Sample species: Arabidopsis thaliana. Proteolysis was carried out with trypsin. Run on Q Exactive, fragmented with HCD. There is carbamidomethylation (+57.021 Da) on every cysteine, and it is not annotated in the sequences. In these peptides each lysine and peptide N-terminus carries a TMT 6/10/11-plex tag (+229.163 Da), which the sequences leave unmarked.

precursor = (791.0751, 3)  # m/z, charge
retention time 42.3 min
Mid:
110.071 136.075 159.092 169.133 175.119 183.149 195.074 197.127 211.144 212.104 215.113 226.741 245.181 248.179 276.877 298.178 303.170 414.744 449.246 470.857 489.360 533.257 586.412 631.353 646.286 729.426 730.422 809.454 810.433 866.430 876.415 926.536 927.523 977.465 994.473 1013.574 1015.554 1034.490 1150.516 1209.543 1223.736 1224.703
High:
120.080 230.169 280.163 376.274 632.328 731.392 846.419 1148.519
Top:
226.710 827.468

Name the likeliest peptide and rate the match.
GMDVVDMGNPLSVPVGGATLGR
Chance of being right: 99%
Competing matches: -

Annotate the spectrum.
175.119 = y(1), 631.353 = y(7), 730.422 = y(8), 827.468 = y(9), 926.536 = y(10), 1013.574 = y(11), 1223.736 = y(13), 533.257 = b(3), 632.328 = b(4), 731.392 = b(5), 846.419 = b(6), 977.465 = b(7), 1034.490 = b(8), 1148.519 = b(9), 215.113 = y(2)-NH3, 809.454 = y(9)-H2O, 810.433 = y(9)-NH3, 169.133 = internal VP-CO, 183.149 = internal PL-CO, 197.127 = internal VP, 211.144 = internal PL, 212.104 = internal NP, 280.163 = internal PLS-H2O, 298.178 = internal PLS, 230.169 = cleaved tag

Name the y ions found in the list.
y1, y7, y8, y9, y10, y11 and y13.

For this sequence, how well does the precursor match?
Taking 791.0819 as the calculated m/z, the error equals -8.6 ppm.

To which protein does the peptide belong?
ATP synthase subunit beta, chloroplastic (atpB, P19366), residues 88 to 109.